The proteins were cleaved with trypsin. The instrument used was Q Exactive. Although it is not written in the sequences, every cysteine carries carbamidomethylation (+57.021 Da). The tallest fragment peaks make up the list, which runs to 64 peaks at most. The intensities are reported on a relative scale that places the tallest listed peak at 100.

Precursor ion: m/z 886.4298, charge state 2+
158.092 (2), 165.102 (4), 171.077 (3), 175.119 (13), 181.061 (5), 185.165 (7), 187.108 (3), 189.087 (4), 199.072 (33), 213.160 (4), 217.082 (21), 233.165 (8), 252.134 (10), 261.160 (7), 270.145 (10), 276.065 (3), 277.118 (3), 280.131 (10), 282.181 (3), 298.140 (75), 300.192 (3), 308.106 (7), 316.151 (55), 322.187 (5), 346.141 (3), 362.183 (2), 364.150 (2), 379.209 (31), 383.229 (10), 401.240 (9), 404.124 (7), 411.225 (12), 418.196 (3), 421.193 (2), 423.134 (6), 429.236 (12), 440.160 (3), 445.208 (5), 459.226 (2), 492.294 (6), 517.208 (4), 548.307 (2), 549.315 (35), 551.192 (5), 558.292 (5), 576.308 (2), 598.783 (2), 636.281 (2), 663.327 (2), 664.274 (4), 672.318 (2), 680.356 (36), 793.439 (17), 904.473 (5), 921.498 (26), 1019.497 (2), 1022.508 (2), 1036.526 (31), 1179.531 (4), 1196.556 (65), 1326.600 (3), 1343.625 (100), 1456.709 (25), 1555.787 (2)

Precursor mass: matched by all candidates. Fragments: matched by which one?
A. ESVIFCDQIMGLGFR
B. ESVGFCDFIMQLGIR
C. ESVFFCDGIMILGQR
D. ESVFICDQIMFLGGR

A - ESVIFCDQIMGLGFR.

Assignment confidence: confident
Peak assignments: y1-NH3 158.09; y1 175.12; int VI-CO 185.17; int SV 187.11; a2 189.09; b2-H2O 199.07; int VI 213.16; b2 217.08; int IF-CO 233.17; int IF 261.16; int CD 276.07; int SVI-H2O 282.18; b3-H2O 298.14; int SVI 300.19; int FC 308.11; b3 316.15; y2 322.19; y3-NH3 362.18; y3 379.21; a4 401.24; int CDQ 404.12; b4-H2O 411.23; int IFC 421.19; int FCD 423.13; b4 429.24; y4 492.29; int CDQI 517.21; a5 548.31; y5 549.32; int FCDQ 551.19; b5-H2O 558.29; b5 576.31; y10 2+ 598.78; y6-NH3 663.33; y11 2+ 672.32; y6 680.36; y7 793.44; y8-NH3 904.47; y8 921.50; y9-NH3 1019.50; y9 1036.53; y10-NH3 1179.53; y10 1196.56; y11-NH3 1326.60; y11 1343.63; y12 1456.71; y13 1555.79